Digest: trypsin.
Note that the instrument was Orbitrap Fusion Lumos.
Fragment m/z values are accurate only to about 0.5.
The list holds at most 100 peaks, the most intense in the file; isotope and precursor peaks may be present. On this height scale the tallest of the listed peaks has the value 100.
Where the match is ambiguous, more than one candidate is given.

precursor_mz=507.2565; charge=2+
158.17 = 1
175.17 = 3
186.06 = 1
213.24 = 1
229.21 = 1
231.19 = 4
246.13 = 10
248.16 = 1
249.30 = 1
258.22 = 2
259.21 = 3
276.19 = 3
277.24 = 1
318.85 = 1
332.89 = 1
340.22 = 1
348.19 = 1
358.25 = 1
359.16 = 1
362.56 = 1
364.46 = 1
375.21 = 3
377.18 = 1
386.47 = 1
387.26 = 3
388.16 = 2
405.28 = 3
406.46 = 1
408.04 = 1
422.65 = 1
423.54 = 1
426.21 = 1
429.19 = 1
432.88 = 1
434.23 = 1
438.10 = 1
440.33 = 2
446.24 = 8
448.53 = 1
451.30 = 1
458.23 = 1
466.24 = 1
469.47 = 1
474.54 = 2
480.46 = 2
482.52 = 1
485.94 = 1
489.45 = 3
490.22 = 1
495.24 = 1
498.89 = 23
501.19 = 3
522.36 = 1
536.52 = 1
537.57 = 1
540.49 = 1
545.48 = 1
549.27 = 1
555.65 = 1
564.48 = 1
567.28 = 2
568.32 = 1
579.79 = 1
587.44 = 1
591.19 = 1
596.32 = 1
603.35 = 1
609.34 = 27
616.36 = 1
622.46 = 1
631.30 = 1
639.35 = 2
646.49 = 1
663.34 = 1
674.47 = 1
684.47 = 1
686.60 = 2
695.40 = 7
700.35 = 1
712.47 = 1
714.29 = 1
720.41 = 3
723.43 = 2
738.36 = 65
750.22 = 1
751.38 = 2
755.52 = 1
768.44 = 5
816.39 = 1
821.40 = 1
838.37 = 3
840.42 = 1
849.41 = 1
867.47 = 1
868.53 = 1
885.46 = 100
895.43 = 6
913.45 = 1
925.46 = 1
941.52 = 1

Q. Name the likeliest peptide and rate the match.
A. KFEYAEAR (firm, 99%)

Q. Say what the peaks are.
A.
175.17 → y1
246.13 → y2
375.21 → y3
446.24 → y4
609.34 → y5
738.36 → y6
885.46 → y7
276.19 → b2
405.28 → b3
768.44 → b6
720.41 → y6-H2O
259.21 → b2-NH3
387.26 → b3-H2O
406.46 → b3 13C

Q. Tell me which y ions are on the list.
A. y1, y2, y3, y4, y5, y6 and y7.

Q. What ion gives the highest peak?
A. Peak at m/z 885.46, assigned y7: the last 7 residues (FEYAEAR), charge 1+.